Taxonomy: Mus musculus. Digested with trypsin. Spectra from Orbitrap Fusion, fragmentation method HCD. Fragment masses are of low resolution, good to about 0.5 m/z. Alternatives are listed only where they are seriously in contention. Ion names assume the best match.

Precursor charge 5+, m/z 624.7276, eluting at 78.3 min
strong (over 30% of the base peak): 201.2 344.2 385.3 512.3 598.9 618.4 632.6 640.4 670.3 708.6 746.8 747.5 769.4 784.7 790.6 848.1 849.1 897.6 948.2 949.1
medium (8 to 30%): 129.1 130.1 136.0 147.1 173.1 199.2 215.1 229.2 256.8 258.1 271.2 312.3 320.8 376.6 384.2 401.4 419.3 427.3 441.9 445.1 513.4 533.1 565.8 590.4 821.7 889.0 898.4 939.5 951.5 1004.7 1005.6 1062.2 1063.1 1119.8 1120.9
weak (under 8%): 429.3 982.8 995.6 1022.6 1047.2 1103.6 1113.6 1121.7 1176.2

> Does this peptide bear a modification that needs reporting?
The answer is no.

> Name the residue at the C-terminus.
Lysine, written K.

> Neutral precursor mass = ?
The neutral mass is 3118.602 Da, from (m/z − 1.00728) × 5.

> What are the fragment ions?
147.1 y1, 590.4 y5, 790.6 y13^2, 848.1 y14^2, 565.8 y14^3, 897.6 y15^2, 598.9 y15^3, 948.2 y16^2, 632.6 y16^3, 1004.7 y17^2, 670.3 y17^3, 1062.2 y18^2, 708.6 y18^3, 1119.8 y19^2, 746.8 y19^3, 1176.2 y20^2, 784.7 y20^3, 271.2 b2, 136.0 b2^2, 384.2 b3, 512.3 b4, 256.8 b4^2, 640.4 b5, 320.8 b5^2, 769.4 b6, 385.3 b6^2, 441.9 b7^2, 129.1 y1-H2O, 258.1 y2-H2O, 995.6 y17-H2O^2, 513.4 b4 isotope

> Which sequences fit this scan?
- NRLQQELDDLTVDLDHQRQIVSNLEK (almost certain)